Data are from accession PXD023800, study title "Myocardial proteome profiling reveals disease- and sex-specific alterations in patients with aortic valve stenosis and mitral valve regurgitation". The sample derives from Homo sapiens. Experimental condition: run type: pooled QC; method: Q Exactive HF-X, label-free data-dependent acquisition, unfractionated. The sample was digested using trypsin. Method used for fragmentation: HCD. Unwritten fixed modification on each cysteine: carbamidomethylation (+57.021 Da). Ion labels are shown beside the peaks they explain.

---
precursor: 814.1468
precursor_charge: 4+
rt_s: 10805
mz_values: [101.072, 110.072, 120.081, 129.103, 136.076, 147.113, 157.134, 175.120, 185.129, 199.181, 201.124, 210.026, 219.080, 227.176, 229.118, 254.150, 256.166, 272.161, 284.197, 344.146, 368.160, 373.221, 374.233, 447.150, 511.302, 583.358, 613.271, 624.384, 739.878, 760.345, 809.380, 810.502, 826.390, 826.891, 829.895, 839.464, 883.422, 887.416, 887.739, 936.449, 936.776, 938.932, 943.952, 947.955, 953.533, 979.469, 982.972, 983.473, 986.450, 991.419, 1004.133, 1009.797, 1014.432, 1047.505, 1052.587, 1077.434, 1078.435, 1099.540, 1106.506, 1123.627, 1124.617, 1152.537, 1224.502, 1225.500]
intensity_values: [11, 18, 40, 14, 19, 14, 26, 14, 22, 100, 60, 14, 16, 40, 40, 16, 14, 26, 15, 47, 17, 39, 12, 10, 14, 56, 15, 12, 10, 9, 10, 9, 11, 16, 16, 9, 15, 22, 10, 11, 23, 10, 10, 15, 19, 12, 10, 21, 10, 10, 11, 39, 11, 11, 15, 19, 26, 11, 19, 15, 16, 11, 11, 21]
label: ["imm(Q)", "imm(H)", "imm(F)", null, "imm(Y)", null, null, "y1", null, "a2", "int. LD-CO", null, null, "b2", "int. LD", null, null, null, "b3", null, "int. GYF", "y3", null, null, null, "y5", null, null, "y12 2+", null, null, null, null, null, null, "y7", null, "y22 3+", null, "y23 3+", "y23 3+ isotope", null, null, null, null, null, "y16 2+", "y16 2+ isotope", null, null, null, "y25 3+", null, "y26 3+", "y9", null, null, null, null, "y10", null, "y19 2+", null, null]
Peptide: ILGYFLDQHDSEELDW(+31.99)HAVNQQPIPTR
Estimated confidence: strong, 85%
Runners-up: none of these, very weak, 15%
Formula: C145H213N39O47
Monoisotopic mass: 3252.5476 Da
Source protein: Myomesin-3 (MYOM3, Q5VTT5)
Species: Homo sapiens
Residues the ladder does not order: L6-Q8, H9-S11, E12-D15, W16-H17, V19-N20, P23-I24, P25-T26